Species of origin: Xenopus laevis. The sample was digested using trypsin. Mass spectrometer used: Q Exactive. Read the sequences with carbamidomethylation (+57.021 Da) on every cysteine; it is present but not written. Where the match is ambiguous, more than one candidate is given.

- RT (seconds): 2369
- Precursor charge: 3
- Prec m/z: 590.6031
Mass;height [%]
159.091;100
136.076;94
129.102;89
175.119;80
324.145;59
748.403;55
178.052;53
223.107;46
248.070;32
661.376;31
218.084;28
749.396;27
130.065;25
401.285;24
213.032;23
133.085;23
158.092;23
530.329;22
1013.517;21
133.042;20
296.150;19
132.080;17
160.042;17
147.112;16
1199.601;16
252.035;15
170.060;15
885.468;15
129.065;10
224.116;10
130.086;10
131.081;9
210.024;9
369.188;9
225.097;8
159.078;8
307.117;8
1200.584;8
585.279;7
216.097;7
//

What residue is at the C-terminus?
Residue: arginine (R).

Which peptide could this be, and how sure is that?
* SCWHWQHSMEILR: 0.99

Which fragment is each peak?
133.042 -> C(cam) immonium, 158.092 -> y1-NH3, 159.091 -> W immonium, 175.119 -> y1, 248.070 -> b2, 401.285 -> y3, 530.329 -> y4, 661.376 -> y5, 748.403 -> y6, 885.468 -> y7, 1013.517 -> y8, 1199.601 -> y9

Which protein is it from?
Cytoplasmic polyadenylation element-binding protein 1-A (cpeb1-a, Q91572), residues 541 to 553 (not unique: other genes encoding it, 3).